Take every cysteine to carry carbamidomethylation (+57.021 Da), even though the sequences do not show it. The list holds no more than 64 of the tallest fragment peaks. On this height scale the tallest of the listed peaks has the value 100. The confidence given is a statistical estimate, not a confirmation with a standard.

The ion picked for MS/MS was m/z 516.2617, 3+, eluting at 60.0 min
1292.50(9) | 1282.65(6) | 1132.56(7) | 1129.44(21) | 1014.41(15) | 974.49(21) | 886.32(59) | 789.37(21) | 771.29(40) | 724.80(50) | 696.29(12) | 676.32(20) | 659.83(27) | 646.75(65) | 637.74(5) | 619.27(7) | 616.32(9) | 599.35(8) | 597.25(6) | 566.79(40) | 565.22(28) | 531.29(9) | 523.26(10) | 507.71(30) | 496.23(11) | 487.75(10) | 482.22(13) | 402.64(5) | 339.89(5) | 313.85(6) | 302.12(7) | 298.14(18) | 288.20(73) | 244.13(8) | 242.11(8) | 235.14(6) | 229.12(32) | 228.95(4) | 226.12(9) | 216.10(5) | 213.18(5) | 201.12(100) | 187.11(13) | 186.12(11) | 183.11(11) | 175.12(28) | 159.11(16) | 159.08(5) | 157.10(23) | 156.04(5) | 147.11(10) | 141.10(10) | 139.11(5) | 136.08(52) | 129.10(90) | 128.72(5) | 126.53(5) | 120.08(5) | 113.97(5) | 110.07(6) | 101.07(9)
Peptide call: DLSVSAGKEEQDIR
Posterior probability: 0.99
PTMs: none
Formula: C63H107N19O26
Theoretical neutral mass: 1545.7635 Da
Mass error: -0.1 ppm
Backbone bonds with an ion: 9 of 13
Protein: Adhesion G protein-coupled receptor F5 (Adgrf5, G5E8Q8)
Residues: 750-763
Measured neutral mass: 1545.763 Da
Assignments: 101.07 = imm Q, 175.12 = y1, 201.12 = a2, 216.10 = internal SAG, 229.12 = b2, 288.20 = y2, 298.14 = b3-H2O, 487.75 = y8++, 523.26 = y9++, 531.29 = y4, 566.79 = y10++, 616.32 = y11++, 659.83 = y12++, 789.37 = y6, 974.49 = y8, 1132.56 = y10

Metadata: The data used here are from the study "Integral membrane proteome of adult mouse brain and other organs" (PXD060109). Biological source: Mus musculus. The sample: genotype: wild type; material: kidney; extract: integral membrane fraction (carbonate-extracted); time: adult. Peptides were produced with trypsin as the protease.